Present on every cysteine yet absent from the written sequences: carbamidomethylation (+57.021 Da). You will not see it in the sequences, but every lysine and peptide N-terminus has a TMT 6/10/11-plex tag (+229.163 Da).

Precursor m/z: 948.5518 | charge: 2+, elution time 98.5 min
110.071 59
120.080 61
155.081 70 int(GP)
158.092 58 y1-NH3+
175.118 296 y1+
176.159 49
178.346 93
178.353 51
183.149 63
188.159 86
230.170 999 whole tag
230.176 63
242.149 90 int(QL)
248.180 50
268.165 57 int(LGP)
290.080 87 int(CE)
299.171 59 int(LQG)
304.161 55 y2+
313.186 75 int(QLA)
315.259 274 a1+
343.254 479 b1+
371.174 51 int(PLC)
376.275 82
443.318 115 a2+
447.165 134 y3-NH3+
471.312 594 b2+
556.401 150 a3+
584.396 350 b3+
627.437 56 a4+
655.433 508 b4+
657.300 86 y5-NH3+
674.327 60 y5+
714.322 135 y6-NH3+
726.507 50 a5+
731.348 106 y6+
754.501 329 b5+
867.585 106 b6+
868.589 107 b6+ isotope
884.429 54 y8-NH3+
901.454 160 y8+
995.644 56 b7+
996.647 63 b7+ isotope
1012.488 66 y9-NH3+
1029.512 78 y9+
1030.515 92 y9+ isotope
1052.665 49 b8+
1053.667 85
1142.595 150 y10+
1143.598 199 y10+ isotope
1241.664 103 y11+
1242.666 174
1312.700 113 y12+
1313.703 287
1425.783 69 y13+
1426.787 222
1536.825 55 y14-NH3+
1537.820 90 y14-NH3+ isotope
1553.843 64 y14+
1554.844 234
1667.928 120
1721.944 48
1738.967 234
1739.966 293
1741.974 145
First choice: LQLAVLQGLGPLCER, confident
Elemental formula: C81[13C]4H147N22[15N]O23S | Error: +1.3 ppm | Intensity explained: 74% | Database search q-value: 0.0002 | Precursor neutral mass: 1895.089 Da

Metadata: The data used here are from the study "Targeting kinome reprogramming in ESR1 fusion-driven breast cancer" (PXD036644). Organisms in this study: Homo sapiens and Mus musculus. Proteolytic enzyme: trypsin. Acquisition: HCD on LTQ Orbitrap.